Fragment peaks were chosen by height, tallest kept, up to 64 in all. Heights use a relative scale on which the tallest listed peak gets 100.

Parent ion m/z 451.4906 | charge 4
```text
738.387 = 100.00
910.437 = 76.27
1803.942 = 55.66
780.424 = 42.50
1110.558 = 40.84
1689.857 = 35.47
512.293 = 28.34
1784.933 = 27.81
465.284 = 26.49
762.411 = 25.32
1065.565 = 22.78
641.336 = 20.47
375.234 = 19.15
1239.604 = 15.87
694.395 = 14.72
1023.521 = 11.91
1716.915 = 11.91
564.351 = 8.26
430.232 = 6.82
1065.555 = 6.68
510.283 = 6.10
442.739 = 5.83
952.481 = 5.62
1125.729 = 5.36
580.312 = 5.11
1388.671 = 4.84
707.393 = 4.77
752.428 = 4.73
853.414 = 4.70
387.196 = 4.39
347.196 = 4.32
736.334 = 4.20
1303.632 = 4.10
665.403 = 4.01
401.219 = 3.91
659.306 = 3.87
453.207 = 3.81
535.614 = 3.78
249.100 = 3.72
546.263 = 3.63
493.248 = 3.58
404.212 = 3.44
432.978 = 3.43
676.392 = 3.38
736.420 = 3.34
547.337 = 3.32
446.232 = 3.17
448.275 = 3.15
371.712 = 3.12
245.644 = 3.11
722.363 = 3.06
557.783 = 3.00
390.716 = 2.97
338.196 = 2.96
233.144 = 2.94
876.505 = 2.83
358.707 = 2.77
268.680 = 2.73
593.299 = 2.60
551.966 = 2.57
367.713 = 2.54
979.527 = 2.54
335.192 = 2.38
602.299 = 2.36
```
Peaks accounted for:
mz,ion
375.234,y3
512.293,y4
641.336,y5
738.387,y6
853.414,y7
910.437,y8
1023.521,y9
1110.558,y10
1239.604,y11
1689.857,y14
465.284,b3
233.144,b3^2+
564.351,b4
347.196,b5^2+
780.424,b6
390.716,b6^2+
1065.555,b9
338.196,b5-H2O^2+
762.411,b6-H2O
752.428,a6
453.207,internal HVES
580.312,internal K[+86.0368]HVE
Leading candidate: LK[+86.0368]HVESIGDPEHISR, probability 0.85; alternatively none of these, probability 0.15
Mass error: +0.6 ppm; Explained intensity: 64%; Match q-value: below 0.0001; From protein: Alpha-2-macroglobulin receptor-associated protein (Lrpap1, P55302); Residues whose order the peaks leave open: K2-H3, I13-R15

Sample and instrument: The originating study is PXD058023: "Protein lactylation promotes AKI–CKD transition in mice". The origin of the sample is Mus musculus. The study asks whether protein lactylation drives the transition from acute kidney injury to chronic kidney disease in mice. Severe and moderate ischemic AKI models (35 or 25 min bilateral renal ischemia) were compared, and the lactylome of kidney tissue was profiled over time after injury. Recorded for this sample: material: kidney. Protein digestion was performed with trypsin. Note that the instrument was timsTOF Pro. Peaks come from MaxQuant's processed lists, in which most multiply charged fragments are given as 1+.